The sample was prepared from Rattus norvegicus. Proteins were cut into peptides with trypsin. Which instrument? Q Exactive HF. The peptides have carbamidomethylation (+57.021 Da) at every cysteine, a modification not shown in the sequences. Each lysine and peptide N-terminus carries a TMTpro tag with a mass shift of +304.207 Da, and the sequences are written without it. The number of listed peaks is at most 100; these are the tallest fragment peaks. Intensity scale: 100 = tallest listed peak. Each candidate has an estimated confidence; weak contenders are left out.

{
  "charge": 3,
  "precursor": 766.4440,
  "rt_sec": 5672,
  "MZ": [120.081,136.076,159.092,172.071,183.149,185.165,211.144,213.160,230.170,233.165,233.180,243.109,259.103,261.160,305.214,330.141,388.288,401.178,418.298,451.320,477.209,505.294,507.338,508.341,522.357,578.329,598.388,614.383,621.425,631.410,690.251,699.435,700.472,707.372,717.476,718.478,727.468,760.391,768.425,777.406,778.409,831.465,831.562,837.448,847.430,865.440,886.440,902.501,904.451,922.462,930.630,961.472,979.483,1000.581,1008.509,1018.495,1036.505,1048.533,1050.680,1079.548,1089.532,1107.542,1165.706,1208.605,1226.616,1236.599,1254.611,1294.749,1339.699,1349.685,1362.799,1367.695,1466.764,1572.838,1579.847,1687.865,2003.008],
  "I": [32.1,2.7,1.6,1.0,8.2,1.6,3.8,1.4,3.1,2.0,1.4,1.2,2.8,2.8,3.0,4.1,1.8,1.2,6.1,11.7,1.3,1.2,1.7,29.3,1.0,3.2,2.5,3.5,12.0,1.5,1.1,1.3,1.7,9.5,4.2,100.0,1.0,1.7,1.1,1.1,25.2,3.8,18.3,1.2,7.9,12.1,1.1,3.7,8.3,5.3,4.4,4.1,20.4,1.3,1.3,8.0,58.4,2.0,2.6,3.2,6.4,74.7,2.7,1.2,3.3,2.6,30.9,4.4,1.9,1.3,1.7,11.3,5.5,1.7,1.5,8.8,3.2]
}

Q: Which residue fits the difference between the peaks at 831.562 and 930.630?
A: The residue matching the gap of 99.068 is valine (V), residue mass 99.068.

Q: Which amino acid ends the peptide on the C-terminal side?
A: Lysine, K.

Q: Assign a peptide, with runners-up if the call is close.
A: ICEASGGGAFLVLPLGK - secure

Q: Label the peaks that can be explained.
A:
- 120.081: immonium F
- 172.071: internal-GGG
- 183.149: internal-LP-CO
- 185.165: internal-LV-CO
- 211.144: internal-LP
- 213.160: internal-LV
- 233.165: internal-FL-CO
- 243.109: internal-GGGA
- 259.103: internal-SGGG
- 261.160: internal-FL
- 305.214: tag ion
- 418.298: b1
- 451.320: y1
- 508.341: y2
- 522.357: y7^2+
- 578.329: b2
- 621.425: y3
- 631.410: y9^2+
- 700.472: y4-H2O
- 707.372: b3
- 718.478: y4
- 760.391: b4-H2O
- 778.409: b4
- 831.562: y5
- 837.448: a5
- 847.430: b5-H2O
- 865.440: b5
- 904.451: b6-H2O
- 922.462: b6
- 930.630: y6
- 961.472: b7-H2O
- 979.483: b7
- 1008.509: a8
- 1018.495: b8-H2O
- 1036.505: b8
- 1079.548: a9
- 1089.532: b9-H2O
- 1107.542: b9
- 1226.616: a10
- 1236.599: b10-H2O
- 1254.611: b10
- 1339.699: a11
- 1349.685: b11-H2O
- 1367.695: b11
- 1466.764: b12
- 1579.847: b13